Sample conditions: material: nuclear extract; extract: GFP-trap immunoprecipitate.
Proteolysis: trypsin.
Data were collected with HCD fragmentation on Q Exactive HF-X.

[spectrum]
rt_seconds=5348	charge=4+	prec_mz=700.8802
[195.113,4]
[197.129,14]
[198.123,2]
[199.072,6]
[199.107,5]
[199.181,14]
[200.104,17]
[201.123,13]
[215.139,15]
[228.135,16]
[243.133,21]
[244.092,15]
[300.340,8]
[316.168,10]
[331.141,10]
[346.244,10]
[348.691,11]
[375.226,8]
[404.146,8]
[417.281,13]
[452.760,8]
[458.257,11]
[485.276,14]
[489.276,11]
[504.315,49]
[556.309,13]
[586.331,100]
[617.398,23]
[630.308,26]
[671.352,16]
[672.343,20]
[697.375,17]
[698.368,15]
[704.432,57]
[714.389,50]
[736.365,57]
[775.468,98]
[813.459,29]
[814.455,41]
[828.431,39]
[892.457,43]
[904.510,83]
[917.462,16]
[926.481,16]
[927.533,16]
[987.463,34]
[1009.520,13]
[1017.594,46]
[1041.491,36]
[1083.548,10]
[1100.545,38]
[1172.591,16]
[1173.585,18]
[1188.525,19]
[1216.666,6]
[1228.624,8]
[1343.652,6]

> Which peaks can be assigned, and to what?
198.12 (b2-H2O+) | 199.11 (b2-NH3+) | 200.10 (AQ internal) | 201.12 (SL internal) | 215.14 (LE-CO internal) | 243.13 (LE internal) | 244.09 (DQ internal) | 346.24 (y3+) | 417.28 (y4+) | 452.76 (y9++) | 458.26 (b4+) | 485.28 (LKDQ internal) | 504.32 (y5+) | 617.40 (y6+) | 630.31 (b6+) | 672.34 (b12++) | 704.43 (y7+) | 736.37 (b13++) | 775.47 (y8+) | 828.43 (b15++) | 892.46 (b16++) | 904.51 (y9+) | 987.46 (b9+) | 1017.59 (y10+) | 1083.55 (b20-H2O++) | 1100.55 (b10+) | 1228.62 (b11+) | 1343.65 (b12+)

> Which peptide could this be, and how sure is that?
* KSLEGDLEDLKDQIAQLEASLSAAKK (confidence 0.99)

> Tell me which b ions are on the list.
b4, b6, b9, b10, b11, b12, b13, b15 and b16.

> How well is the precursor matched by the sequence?
The calculated m/z comes out at 700.8789, for an error of +1.8 ppm.

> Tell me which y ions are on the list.
y3, y4, y5, y6, y7, y8, y9 and y10.